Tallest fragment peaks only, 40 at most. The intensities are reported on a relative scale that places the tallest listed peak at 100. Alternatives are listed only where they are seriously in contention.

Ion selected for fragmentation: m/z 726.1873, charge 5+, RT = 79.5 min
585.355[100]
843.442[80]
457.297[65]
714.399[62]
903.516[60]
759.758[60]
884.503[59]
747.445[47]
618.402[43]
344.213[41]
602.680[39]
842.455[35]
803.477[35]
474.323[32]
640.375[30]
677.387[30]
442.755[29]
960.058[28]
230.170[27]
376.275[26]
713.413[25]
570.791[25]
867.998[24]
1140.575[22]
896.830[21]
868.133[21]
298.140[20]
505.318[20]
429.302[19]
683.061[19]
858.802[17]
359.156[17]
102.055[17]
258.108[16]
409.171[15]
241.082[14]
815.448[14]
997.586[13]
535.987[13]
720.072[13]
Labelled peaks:
* 376.275 = y1
* 505.318 = y2
* 618.402 = y3
* 747.445 = y4
* 884.503 = y5
* 442.755 = y5^2+
* 997.586 = y6
* 803.477 = y10^2+
* 535.987 = y10^3+
* 867.998 = y11^2+
* 903.516 = y12^2+
* 602.680 = y12^3+
* 960.058 = y13^2+
* 640.375 = y13^3+
* 683.061 = y14^3+
* 759.758 = y16^3+
* 344.213 = b1
* 457.297 = b2
* 585.355 = b3
* 713.413 = b4
* 842.455 = b5
* 429.302 = a2
* 258.108 = internal QE
* 359.156 = internal TEQ
* 102.055 = E immonium
* 230.170 = intact tag
Top hit: [+229.1629]-NLQQEIS[+79.9663]DLTEQIAEGGK[+229.1629]HIHELEK[+229.1629] (prob. 60%); or [+229.1629]-NLQQEISDLT[+79.9663]EQIAEGGK[+229.1629]HIHELEK[+229.1629] (prob. 35%)
These differ only in where the modification sits.
Neutral mass: 3625.900 Da

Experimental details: Origin (species): Mus musculus. Experimental condition: strain: C57BL/6J; material: quadriceps muscle; extract: TiO2 phosphopeptide enrichment (acetyl-lysine flow-through); sex: female; mixed groups: young, aged, aged + Corylin, pooled reference. Proteins were proteolysed with trypsin. These spectra were measured on Orbitrap Fusion Lumos.